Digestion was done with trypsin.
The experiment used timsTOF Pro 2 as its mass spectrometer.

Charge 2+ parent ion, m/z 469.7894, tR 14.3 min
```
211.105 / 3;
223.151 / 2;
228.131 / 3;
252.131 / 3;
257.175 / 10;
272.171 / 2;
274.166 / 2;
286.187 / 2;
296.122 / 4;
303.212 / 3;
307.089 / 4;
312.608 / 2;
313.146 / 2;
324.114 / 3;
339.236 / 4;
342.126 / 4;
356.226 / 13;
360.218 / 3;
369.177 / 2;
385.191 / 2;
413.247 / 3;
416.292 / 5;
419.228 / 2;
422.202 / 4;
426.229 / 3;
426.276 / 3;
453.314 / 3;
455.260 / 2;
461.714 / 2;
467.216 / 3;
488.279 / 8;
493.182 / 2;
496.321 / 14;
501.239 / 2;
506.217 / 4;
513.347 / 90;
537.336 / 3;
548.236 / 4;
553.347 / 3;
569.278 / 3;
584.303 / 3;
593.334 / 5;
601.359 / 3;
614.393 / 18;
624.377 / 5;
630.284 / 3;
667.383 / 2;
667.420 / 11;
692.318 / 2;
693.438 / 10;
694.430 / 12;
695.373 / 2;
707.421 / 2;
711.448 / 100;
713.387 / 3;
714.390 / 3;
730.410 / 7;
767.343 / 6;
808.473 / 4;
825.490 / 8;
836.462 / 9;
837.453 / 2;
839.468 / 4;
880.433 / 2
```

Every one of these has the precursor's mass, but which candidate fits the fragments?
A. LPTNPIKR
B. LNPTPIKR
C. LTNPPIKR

B
Count the b and y ions that match: 7 for A, 11 for B and 7 for C.

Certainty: 99%
Annotation: 303.212 = y2+; 416.292 = y3+; 513.347 = y4+; 257.175 = y4++; 614.393 = y5+; 711.448 = y6+; 356.226 = y6++; 825.490 = y7+; 413.247 = y7++; 228.131 = b2+; 426.229 = b4+; 286.187 = y2-NH3+; 496.321 = y4-NH3+; 693.438 = y6-H2O+; 694.430 = y6-NH3+; 808.473 = y7-NH3+; 211.105 = b2-NH3+; 313.146 = int NPT; 339.236 = int PIK; 537.336 = int PTPIK